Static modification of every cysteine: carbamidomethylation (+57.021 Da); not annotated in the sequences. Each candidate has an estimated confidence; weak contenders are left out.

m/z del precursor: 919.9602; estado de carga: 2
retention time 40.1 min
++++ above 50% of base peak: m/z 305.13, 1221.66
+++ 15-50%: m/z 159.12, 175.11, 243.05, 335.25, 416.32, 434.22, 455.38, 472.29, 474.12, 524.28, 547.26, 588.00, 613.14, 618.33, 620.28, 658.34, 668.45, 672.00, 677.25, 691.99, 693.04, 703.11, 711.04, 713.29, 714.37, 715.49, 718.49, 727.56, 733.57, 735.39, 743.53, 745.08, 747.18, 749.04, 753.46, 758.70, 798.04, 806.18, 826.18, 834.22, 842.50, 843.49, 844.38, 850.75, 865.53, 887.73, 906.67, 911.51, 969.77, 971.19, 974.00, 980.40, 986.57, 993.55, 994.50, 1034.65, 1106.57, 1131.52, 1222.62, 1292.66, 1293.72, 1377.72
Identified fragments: 305.13 (y3); 434.22 (y4); 472.29 (b4); 547.26 (y5); 618.33 (y6); 714.37 (b6); 806.18 (y14(2+)); 842.50 (b7); 1106.57 (b9); 1221.66 (b10); 1222.62 (b10 iso1); 1292.66 (b11); 1293.72 (b11 iso1); 1377.72 (a12)
Proposed sequence: IDSRLEQYTN(deam)AIEGTK
Assignment confidence: very strong
Also possible: n/a
Modified residues: deamidation on N10
Chemical formula: C78H127N21O30
Precursor mass error: +0.0 ppm
Protein's organism: Mus musculus

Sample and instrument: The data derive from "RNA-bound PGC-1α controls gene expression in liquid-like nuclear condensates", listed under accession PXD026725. Sample source (organism): Mus musculus. Protease used: trypsin. Fragments were measured at unit resolution, so match them within 0.5 m/z.